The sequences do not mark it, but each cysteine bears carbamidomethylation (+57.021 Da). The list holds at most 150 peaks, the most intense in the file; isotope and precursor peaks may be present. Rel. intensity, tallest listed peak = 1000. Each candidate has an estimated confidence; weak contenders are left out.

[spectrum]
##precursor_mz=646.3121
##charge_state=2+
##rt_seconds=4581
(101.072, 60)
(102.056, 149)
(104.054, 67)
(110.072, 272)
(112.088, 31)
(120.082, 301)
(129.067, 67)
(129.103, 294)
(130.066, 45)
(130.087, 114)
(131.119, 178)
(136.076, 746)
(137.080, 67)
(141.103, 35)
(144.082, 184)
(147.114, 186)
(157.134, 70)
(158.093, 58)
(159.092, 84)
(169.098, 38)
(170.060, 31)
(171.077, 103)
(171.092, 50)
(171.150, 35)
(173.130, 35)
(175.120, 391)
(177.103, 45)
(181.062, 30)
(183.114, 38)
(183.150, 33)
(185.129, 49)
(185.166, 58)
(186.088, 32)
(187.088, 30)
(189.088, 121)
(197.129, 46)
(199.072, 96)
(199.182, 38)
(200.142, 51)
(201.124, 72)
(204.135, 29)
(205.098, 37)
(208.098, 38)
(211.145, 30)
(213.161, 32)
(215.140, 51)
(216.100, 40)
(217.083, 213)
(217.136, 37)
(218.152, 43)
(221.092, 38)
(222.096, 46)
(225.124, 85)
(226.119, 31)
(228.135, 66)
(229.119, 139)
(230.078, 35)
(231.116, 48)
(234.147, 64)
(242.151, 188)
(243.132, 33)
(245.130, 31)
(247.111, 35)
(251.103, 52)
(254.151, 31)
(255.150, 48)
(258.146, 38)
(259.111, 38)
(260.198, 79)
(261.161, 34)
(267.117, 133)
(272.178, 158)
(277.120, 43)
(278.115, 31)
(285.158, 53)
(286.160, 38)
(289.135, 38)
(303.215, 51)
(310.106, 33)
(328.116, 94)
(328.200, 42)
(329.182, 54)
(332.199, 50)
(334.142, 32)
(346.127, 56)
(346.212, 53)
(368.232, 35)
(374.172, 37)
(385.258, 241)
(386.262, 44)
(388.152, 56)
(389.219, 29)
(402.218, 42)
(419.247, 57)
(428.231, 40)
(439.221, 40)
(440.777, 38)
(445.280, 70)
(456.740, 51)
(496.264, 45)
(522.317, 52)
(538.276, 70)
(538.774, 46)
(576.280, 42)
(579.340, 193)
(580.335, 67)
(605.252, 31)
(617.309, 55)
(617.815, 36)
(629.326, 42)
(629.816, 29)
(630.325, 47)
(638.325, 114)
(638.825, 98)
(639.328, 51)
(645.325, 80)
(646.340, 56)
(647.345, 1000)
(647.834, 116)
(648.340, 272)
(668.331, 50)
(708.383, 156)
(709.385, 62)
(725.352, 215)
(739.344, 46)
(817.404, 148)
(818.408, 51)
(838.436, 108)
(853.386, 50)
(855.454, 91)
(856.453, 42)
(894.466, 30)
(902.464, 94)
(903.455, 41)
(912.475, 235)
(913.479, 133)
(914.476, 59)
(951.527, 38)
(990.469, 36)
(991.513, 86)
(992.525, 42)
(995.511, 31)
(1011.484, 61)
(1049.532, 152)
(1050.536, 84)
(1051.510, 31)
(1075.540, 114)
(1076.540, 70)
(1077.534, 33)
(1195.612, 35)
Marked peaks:
- 175.120: y1
- 385.258: y3
- 522.317: y4
- 579.340: y5
- 708.383: y6
- 855.454: y7
- 428.231: y7 2+
- 912.475: y8
- 456.740: y8 2+
- 1075.540: y9
- 538.276: y9 2+
- 217.083: b2
- 158.093: y1-NH3
- 368.232: y3-NH3
- 894.466: y8-H2O
- 199.072: b2-H2O
- 189.088: a2
- 334.142: GFE internal
- 102.056: imm E
- 110.072: imm H
- 112.088: imm R-NH3
- 120.082: imm F
- 136.076: imm Y
- 137.080: imm Y isotope
- 386.262: y3 isotope
- 538.774: y9 2+ isotope
- 709.385: y6 isotope
- 856.453: y7 isotope
- 913.479: y8 isotope
- 914.476: y8 2nd isotope
- 1076.540: y9 isotope
Peptide: TDYGFEGHPLR
Reliability: near certain, 99%
PTMs: none
Calculated mass: 1290.5993 Da
Cleavages seen: 8 of 10
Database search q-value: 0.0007
Peptide ends: one end was not made by the enzyme

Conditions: Derived from Candida albicans. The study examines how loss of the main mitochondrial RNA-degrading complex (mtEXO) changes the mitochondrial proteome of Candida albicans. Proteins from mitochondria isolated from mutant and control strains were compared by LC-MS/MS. Protein cleavage by trypsin. Fragmentation was carried out by HCD, with LTQ Orbitrap Elite as the instrument.